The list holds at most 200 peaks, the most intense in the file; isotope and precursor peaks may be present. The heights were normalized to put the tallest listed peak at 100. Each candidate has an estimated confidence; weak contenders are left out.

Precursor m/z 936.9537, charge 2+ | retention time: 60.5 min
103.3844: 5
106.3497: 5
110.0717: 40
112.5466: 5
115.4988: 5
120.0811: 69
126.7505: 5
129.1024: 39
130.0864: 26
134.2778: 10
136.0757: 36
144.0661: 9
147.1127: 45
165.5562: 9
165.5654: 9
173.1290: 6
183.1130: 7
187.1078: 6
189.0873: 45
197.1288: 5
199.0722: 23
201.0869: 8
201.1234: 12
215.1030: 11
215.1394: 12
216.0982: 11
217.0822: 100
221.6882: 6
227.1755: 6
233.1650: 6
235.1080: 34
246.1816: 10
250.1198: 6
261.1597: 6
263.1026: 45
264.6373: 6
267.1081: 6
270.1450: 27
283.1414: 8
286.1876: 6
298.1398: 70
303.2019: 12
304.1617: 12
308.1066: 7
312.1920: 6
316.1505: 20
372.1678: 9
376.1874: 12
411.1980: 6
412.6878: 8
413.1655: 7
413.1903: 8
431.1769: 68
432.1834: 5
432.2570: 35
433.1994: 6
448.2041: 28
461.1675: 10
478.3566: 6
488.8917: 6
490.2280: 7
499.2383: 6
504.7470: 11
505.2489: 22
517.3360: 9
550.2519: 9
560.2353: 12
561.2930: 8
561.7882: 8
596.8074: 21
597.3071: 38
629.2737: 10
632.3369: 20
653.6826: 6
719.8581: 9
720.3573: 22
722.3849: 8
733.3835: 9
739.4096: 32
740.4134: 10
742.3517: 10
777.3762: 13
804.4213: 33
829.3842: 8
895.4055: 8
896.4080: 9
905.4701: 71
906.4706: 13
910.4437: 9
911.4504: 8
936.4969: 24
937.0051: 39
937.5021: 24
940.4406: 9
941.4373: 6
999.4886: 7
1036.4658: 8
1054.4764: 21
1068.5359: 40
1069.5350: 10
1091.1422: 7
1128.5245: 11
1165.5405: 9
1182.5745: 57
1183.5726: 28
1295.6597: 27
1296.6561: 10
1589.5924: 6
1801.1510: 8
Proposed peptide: DTVDFLNYTATAEERK
Posterior probability: 0.99
PTMs: none; Formula: C81H125N21O30; Precursor mass error: +1.5 ppm; Intensity explained: 58%; Bonds covered: 12 of 15; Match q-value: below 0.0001; Protein match: Epidermal growth factor receptor kinase substrate 8 (Eps8, Q08509); Position in protein: 389-404; Order not fixed by the main ion series: D1-T2, A12-E13, E14-R15
Labelled peaks:
m/z 120.0811: imm. F
m/z 129.1024: y1-H2O
m/z 130.0864: y1-NH3
m/z 136.0757: imm. Y
m/z 147.1127: y1
m/z 173.1290: int. TV-CO
m/z 183.1130: int. TV-H2O
m/z 187.1078: int. VD-CO
m/z 189.0873: a2
m/z 199.0722: b2-H2O
m/z 201.0869: int. AE
m/z 201.1234: int. TV
m/z 215.1030: int. VD
m/z 217.0822: b2
m/z 233.1650: int. FL-CO
m/z 235.1080: int. DF-CO
m/z 261.1597: int. FL
m/z 263.1026: int. DF
m/z 286.1876: y2-NH3
m/z 298.1398: b3-H2O
m/z 316.1505: b3
m/z 376.1874: int. DFL
m/z 413.1655: b4-H2O
m/z 431.1769: b4
m/z 432.1834: b4+i
m/z 432.2570: y3
m/z 490.2280: int. DFLN
m/z 560.2353: b5-H2O
m/z 632.3369: y5
m/z 733.3835: y6
m/z 804.4213: y7
m/z 905.4701: y8
m/z 906.4706: y8+i
m/z 1068.5359: y9
m/z 1069.5350: y9+i
m/z 1165.5405: y10-NH3
m/z 1182.5745: y10
m/z 1183.5726: y10+i
m/z 1295.6597: y11
m/z 1296.6561: y11+i

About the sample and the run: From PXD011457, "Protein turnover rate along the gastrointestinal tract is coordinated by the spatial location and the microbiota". The material is from Mus musculus. Recorded for this sample: fraction: SAX fraction pH 3. Proteins were subjected to digestion with trypsin. The experiment used HCD for fragmentation.